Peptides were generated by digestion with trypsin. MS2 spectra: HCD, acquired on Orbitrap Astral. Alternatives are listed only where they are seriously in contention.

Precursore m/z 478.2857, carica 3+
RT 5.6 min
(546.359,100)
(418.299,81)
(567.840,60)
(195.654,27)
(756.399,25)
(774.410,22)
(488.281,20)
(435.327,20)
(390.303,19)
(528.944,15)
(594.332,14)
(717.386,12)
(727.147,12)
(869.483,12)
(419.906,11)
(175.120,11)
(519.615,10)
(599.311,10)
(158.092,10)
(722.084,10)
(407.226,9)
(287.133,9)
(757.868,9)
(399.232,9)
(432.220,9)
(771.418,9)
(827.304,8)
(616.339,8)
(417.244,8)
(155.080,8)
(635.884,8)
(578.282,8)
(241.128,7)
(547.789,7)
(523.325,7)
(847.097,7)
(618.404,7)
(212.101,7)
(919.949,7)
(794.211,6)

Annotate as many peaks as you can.
175.120 y1
417.244 y3
488.281 y4
616.339 y5
717.386 y6
774.410 y7
418.299 b1
546.359 b2
158.092 y1-NH3
287.133 y2-NH3
399.232 y3-H2O
599.311 y5-NH3
756.399 y7-H2O
869.483 y8-H2O
390.303 a1

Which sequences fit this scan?
[TMTpro]-IQIGTQAIER
Estimated probability: 99%
Lower-ranked matches: nothing close

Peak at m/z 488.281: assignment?
That peak, m/z 488.281, is y4: the last 4 residues (AIER), charge 1+.